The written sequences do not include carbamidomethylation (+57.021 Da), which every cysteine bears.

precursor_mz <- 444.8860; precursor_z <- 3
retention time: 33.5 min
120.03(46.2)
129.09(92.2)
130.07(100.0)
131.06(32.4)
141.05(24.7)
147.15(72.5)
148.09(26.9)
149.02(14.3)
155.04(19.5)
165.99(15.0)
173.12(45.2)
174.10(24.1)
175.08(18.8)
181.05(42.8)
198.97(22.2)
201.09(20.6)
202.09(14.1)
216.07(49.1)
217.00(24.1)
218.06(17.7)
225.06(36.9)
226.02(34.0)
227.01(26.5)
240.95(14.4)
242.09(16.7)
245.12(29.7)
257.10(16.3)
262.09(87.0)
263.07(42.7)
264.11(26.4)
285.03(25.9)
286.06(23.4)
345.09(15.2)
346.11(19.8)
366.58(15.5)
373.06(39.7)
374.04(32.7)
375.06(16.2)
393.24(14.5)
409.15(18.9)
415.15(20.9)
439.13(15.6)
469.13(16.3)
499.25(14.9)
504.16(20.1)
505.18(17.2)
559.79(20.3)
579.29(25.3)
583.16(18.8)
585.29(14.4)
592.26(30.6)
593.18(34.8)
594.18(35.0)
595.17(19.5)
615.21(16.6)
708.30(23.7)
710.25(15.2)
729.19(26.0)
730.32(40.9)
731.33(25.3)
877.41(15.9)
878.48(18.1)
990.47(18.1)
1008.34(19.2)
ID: ESKTREYYEK (95%)
PTMs: none; Formula: C58H89N15O21; Calculated monoisotopic mass: 1331.6357 Da; Precursor mass error: +0.3 ppm; Matched intensity: 18%; Bond coverage: 3 of 9; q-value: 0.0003; Observed mass: 1331.636 Da; Residues the ladder does not order: E1-S2, T4-E9
Assignments: 129.09 [y1-H2O+] | 147.15 [y1+] | 173.12 [b3++] | 373.06 [y8+++] | 594.18 [b9++] | 366.58 [b6++ or y5++] | 345.09 [b3+]

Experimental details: Protein digestion was performed with trypsin. These are HCD spectra. MS2 resolution: low (0.5 m/z tolerance).